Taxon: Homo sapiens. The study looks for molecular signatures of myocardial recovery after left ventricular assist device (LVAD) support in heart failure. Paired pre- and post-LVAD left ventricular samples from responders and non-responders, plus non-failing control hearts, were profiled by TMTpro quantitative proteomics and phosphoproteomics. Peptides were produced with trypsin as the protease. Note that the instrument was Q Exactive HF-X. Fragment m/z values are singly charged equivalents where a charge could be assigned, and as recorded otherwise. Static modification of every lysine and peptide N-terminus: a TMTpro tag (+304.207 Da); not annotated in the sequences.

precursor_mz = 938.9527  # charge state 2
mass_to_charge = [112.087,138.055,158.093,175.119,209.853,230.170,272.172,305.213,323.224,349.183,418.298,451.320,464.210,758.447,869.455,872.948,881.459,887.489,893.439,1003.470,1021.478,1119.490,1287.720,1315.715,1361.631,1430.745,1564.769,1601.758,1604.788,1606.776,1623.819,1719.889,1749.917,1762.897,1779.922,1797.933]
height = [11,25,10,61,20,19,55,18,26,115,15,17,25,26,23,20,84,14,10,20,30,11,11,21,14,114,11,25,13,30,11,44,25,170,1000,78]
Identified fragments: 112.09 R-NH3 immonium | 158.09 y1-NH3 | 175.12 y1 | 305.21 cleaved tag | 349.18 y3 | 418.30 b1 | 464.21 y4 | 758.45 b4-H3PO4 | 887.49 b5-H3PO4 | 1003.47 y9-H2O | 1021.48 y9 | 1119.49 y10-NH3 | 1315.72 b9-H3PO4 | 1361.63 y12-H3PO4 | 1430.75 b10-H3PO4
Ranking: {"IS[+79.9663]RDEVSLEDSSR": 0.99}
Mods: phosphorylation on S2 | Error: +0.5 ppm | Matched intensity: 23% | From protein: Stromal interaction molecule 2 (STIM2, Q9P246) | Protein positions: 625-637 | Species: Homo sapiens | Precursor neutral mass: 1875.891 Da | Stretches of unproven order: S2-D4, E5-E9